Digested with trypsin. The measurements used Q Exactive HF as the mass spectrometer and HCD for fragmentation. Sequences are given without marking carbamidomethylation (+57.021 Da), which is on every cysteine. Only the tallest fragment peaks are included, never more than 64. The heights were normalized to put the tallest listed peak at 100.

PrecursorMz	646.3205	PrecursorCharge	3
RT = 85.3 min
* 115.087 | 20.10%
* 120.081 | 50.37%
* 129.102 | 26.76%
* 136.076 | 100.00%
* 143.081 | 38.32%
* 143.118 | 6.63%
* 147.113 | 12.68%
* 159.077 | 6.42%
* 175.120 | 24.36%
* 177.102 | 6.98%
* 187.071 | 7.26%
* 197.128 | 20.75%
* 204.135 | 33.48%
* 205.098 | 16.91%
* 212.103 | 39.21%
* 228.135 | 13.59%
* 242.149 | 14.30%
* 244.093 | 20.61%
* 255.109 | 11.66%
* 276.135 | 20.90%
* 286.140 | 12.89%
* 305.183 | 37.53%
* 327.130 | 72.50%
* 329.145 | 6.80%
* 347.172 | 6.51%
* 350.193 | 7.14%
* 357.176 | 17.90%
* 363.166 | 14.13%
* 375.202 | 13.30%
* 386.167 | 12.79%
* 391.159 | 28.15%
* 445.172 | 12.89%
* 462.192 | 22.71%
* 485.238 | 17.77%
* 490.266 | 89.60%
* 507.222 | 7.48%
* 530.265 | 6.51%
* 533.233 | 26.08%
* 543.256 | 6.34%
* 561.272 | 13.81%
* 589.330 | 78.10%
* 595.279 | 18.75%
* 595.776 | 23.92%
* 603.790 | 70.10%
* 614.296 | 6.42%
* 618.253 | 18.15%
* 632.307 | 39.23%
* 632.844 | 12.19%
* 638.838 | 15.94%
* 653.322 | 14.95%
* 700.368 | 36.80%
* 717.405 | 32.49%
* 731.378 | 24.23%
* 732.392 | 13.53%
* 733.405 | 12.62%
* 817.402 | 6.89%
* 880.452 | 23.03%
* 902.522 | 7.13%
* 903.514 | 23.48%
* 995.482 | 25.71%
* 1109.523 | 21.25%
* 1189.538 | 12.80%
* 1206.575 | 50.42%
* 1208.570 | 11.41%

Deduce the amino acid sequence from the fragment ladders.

Since the precursor at m/z 646.3205 has charge 3+, its neutral mass is 1935.940 Da.

y series, C-terminal residue first, counted from water plus a proton (19.018):
y1 147.113: +128.095 = K
y2 204.135: +57.022 = G
y3 305.183: +101.048 = T
y5 490.266: +185.083 = a gap consistent with A + N, or G + Q
y6 589.330: +99.064 = V
y8 880.452: +291.122 = a gap consistent with Q + Y
y9 995.482: +115.030 = D
y10 1109.523: +114.041 = N
y11 1206.575: +97.052 = P
From the last y ion to the whole peptide (MH+): 730.37 = an unassigned stretch

b ions read from the N-terminal end; the starting point is a proton (1.007):
b2 143.081: +142.074 = maybe A + A
b3 242.149: +99.068 = V
b4 357.176: +115.027 = D
b? 485.238: +128.062 = a gap consistent with Q, or A + G
b? 632.307: +147.069 = F
b? 731.378: +99.071 = V

Partial sequence: [142.074 Da]VD[128.062 Da]FVPND[291.122 Da]V[185.083 Da]TGK.

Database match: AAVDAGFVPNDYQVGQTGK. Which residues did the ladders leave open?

142.074: AA, 142.074 by calculation
128.062: AG, 128.059 by calculation
291.122: YQ, 291.122 by calculation
185.083: GQ, 185.080 by calculation
Whole peptide: calculated 1935.933 Da, measured 1935.940.

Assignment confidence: firm, 99%
Fragment matches: immonium Y at 136.08; y5 at 490.27; y6 at 589.33; int PND at 327.13; y11^2 at 603.79; y11 at 1206.58; immonium F at 120.08; b7 at 632.31; int PN at 212.10; b2 at 143.08; y3 at 305.18; y7-NH3 at 700.37; y2 at 204.14; int DAGF at 391.16; y1-H2O at 129.10; y9 at 995.48; b8 at 731.38; y11-NH3^2 iso1 at 595.78; y8 at 880.45; y10 at 1109.52; int AGF at 276.14; int VP at 197.13; int DAG at 244.09; a2 at 115.09; y11-NH3^2 at 595.28; int PNDYQ at 618.25; b4 at 357.18; b6 at 485.24; int GF at 205.10; y12^2 at 653.32; b3 at 242.15; int QV at 228.14; int AGFV at 375.20; int AVD at 286.14; y11-NH3 at 1189.54; y1 at 147.11; int DA at 187.07; y7-H2O^2 at 350.19; int GF-CO at 177.10; int TG at 159.08; b7-H2O at 614.30